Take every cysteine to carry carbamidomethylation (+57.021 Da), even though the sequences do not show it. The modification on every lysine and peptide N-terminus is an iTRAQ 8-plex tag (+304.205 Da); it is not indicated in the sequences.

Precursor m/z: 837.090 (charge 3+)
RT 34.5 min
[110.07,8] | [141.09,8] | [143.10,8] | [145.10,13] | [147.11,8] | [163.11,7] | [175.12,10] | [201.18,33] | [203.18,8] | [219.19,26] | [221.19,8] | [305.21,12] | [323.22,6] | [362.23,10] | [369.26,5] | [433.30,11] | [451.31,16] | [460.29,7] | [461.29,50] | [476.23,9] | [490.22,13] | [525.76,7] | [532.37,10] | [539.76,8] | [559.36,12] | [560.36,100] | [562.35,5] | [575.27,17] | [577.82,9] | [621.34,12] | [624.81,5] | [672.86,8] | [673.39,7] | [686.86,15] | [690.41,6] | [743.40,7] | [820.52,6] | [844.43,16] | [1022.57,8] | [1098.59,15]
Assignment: YDSGDHVAVYPVNDTALVNR
Assignment confidence: 0.90
Runners-up: none
Formula: C103[13C]7H169N30[15N]O36
Theoretical neutral mass: 2508.2552 Da
Neutral mass: 2508.248 Da
Ion assignments: 110.07 [H immonium]; 175.12 [y1]; 490.22 [b6²⁺]; 539.76 [b7²⁺]; 575.27 [b8²⁺]; 624.81 [b9²⁺]; 1098.59 [y10]

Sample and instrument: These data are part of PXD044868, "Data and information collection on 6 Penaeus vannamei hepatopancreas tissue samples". Sampled organism(s): Penaeus vannamei. Sample details: material: hepatopancreas; treatment: white spot syndrome virus infection; time: 12 h post infection. Protease used: trypsin. Instrument = Q Exactive HF.